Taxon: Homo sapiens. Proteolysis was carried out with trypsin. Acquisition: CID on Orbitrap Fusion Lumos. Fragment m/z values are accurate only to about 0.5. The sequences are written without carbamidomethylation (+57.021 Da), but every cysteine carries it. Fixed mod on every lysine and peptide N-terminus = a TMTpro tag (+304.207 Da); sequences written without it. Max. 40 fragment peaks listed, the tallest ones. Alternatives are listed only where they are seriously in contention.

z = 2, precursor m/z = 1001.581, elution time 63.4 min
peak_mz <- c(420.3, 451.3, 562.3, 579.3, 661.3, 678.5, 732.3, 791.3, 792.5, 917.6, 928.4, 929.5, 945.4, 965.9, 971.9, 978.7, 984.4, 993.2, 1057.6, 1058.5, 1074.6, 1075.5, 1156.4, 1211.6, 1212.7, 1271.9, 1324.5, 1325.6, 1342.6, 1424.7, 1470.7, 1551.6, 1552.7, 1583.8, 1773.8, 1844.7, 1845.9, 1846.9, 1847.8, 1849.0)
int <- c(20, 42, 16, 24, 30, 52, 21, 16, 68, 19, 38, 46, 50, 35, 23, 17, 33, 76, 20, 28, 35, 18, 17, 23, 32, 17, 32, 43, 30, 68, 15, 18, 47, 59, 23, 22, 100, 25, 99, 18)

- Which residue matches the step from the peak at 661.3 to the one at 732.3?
  Between the peaks lies a gap of 71.0, matching alanine (A), for which the residue mass is 71.0.

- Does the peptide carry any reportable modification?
  No modifications to list.

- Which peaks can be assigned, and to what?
  y1 (451.3), y2 (579.3), y3 (678.5), y4 (791.3), y5 (928.4), y6 (1057.6), y7 (1156.4), y11++ (792.5), b1 (420.3), b3 (661.3), b4 (732.3), b6 (945.4), b7 (1074.6), b8 (1211.6), b9 (1324.5), b11 (1551.6), y2-NH3 (562.3), b7 M+1 (1075.5)

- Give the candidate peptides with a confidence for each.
  DLQANVEHLVQK
Confidence: 99%